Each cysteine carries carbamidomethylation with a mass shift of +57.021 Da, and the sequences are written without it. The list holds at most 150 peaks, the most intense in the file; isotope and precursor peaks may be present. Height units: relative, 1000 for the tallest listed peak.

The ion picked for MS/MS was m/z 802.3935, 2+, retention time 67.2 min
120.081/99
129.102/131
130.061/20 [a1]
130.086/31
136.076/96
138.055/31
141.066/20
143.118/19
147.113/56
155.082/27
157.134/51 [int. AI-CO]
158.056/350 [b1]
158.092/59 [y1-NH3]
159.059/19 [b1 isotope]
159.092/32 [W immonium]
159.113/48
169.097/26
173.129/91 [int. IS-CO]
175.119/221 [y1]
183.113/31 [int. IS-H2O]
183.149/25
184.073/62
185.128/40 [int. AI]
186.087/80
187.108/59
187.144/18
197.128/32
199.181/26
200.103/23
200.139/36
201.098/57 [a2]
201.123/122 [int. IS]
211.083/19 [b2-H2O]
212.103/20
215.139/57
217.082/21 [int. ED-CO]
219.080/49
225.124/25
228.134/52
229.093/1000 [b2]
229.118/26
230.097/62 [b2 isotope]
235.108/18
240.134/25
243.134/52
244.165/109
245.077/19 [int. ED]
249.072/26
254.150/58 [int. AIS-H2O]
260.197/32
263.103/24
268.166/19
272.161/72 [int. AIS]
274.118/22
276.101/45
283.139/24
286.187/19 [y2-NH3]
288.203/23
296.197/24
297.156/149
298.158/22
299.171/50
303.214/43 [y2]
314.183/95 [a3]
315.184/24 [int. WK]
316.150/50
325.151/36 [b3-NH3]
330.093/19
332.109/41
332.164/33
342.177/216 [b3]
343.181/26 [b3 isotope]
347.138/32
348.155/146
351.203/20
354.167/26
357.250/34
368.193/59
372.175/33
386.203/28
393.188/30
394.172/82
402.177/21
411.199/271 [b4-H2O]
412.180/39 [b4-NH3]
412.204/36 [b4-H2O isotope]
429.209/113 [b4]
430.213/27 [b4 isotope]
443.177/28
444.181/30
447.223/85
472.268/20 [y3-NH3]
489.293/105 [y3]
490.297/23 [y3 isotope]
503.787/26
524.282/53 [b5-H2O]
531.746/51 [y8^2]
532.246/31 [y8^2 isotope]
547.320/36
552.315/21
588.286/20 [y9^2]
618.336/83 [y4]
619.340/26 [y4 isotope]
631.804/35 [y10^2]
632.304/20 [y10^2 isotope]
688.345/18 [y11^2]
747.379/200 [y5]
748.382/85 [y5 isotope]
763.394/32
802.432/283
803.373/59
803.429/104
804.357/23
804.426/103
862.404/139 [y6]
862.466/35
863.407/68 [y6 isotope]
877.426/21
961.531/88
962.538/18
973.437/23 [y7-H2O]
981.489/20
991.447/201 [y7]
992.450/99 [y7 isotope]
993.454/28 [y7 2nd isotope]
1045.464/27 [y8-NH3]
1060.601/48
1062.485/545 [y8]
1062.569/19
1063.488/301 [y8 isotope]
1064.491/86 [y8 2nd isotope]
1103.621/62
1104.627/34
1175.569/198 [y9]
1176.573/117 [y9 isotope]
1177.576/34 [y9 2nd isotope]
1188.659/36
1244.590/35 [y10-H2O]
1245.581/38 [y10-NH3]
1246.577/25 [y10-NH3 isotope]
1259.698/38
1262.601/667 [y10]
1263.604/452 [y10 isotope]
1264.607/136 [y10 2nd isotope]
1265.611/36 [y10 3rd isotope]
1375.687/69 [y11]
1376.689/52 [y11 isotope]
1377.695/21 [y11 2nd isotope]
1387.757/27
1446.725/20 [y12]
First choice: (+43.01)-NAISIAEDEEWKR, probability 99%
Calculated mass: 1602.7638 Da
Matched intensity: 66%
Bonds covered: 12 of 12
From protein: Cytochrome P450 3A7 (CYP3A7, P24462)
Position in protein: 116-128
Residues whose order the peaks leave open: none

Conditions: Sample origin: Homo sapiens. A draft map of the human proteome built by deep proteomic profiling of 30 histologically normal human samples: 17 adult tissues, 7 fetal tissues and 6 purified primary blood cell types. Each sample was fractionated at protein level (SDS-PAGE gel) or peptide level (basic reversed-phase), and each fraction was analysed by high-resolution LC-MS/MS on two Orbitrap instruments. Sample conditions: clinical group: histologically normal; time: fetal; material: liver; extract: basic reversed-phase peptide fractionation; method: basic reversed-phase fractionation, LTQ Orbitrap Elite; fraction: 17. Proteins were digested with trypsin. Fragmentation was done with HCD.